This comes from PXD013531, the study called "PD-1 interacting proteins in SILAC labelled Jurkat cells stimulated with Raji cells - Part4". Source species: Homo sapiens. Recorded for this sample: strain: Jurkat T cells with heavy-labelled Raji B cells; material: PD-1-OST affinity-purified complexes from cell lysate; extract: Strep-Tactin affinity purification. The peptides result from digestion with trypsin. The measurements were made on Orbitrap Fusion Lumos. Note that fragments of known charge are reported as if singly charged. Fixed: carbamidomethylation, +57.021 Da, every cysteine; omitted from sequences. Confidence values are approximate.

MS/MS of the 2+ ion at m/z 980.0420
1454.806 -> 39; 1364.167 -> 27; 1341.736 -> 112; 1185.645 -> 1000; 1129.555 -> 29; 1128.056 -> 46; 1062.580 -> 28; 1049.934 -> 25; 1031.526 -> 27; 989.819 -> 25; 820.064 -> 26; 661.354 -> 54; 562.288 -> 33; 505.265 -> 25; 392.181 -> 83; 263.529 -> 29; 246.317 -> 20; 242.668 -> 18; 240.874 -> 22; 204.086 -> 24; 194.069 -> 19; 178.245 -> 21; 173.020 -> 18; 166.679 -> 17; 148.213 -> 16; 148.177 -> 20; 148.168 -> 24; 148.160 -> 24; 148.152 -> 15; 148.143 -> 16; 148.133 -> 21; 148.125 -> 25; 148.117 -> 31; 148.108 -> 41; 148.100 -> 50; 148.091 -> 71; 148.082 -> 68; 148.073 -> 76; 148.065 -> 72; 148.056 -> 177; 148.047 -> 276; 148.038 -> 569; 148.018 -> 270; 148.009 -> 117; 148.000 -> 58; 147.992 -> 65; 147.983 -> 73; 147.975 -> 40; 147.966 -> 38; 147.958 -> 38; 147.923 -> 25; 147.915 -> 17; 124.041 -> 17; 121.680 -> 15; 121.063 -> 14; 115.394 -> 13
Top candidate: none found